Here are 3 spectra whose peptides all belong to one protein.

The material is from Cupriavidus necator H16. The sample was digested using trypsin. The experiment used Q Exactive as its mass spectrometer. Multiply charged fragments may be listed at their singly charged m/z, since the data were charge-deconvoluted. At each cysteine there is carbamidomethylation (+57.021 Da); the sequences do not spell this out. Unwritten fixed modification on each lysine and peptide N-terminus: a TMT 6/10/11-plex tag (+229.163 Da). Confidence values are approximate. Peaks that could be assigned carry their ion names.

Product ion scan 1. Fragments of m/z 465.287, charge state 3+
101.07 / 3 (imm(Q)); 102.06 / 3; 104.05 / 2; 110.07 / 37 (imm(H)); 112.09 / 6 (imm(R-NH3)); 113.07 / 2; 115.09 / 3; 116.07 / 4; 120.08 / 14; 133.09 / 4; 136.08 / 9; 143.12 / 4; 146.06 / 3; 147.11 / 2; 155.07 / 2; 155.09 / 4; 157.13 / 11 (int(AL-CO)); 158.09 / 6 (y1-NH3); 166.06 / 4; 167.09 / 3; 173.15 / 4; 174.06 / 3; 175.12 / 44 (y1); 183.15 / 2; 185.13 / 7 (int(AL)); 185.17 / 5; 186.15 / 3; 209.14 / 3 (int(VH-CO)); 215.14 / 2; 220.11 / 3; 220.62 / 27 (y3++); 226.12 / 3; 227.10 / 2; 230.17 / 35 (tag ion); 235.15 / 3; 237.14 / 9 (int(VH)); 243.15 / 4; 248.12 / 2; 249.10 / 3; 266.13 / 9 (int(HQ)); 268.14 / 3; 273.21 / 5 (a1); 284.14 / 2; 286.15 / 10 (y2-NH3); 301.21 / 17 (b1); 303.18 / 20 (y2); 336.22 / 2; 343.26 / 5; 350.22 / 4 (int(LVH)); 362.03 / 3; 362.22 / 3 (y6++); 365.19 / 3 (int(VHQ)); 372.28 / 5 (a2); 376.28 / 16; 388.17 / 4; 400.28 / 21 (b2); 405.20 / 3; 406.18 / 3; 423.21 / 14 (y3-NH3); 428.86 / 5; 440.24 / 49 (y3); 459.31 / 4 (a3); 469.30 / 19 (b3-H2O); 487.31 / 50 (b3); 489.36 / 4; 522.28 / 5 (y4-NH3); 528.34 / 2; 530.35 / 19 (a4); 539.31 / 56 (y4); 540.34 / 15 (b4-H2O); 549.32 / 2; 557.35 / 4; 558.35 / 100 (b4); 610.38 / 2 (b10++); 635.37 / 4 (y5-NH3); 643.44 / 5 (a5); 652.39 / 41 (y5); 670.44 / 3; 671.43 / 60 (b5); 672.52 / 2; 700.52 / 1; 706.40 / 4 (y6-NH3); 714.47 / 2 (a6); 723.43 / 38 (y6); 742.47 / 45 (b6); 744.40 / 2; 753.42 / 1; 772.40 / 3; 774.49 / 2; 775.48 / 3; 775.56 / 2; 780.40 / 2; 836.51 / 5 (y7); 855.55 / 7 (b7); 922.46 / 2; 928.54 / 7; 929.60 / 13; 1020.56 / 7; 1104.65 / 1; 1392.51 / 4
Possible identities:
1) AVSALALVHQR - 99%

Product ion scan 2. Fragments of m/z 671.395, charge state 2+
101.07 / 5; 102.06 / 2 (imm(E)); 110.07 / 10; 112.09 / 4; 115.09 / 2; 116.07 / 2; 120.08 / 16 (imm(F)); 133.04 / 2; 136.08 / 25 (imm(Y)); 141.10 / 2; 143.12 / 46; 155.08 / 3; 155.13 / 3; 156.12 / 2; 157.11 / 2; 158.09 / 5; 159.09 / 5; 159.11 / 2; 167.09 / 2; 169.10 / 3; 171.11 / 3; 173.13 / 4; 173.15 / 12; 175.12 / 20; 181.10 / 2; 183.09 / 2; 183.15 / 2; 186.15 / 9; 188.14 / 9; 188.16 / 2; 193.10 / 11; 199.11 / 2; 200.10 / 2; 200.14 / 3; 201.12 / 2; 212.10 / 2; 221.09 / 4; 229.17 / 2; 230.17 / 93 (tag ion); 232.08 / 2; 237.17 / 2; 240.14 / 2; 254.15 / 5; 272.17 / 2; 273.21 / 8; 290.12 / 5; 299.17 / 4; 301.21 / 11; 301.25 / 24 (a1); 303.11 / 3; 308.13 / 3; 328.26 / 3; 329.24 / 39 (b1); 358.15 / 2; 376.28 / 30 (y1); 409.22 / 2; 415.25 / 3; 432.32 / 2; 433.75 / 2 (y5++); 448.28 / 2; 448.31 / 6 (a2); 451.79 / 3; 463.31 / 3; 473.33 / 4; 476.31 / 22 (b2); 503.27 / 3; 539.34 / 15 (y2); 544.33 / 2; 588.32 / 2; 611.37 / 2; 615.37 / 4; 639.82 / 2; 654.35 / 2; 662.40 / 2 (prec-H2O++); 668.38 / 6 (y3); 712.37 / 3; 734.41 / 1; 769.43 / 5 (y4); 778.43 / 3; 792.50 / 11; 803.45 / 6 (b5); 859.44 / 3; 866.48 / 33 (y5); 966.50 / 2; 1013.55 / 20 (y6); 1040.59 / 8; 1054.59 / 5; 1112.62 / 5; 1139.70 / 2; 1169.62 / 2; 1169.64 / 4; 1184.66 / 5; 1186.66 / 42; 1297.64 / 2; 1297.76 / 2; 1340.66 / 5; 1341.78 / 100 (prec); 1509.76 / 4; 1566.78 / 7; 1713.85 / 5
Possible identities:
1) VFPTEYK - 99%

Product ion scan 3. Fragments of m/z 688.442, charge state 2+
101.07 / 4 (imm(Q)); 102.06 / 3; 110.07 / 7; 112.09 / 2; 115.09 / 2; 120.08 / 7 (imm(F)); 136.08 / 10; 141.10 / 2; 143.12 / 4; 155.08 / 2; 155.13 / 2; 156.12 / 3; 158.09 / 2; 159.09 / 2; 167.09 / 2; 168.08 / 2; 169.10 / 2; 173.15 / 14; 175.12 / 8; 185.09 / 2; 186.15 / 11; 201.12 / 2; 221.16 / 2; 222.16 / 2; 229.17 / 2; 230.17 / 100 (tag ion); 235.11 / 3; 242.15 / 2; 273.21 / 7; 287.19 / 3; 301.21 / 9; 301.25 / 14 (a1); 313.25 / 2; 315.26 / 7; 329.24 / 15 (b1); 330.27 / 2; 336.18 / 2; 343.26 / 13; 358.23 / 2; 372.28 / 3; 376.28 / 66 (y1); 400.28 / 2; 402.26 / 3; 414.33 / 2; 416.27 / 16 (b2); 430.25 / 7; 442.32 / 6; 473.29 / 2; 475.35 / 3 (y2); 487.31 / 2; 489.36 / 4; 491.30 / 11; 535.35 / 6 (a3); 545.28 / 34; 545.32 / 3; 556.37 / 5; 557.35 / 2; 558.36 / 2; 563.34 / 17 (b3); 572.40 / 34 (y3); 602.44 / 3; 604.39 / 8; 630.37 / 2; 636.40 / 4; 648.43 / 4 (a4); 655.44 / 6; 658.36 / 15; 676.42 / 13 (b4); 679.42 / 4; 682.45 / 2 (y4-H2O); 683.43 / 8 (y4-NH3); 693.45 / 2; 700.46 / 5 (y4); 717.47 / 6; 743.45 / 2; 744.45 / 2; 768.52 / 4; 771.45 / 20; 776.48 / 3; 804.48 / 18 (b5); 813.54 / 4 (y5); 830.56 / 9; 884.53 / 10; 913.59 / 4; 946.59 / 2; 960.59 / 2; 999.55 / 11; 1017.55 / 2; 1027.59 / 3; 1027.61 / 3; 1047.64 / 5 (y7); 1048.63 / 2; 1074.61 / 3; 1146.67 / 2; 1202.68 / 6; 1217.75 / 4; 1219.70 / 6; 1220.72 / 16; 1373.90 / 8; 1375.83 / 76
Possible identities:
1) VSFIQPVK - 99%

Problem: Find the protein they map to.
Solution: Glutamate synthase [NADPH] large chain (gltB1, Q0K672).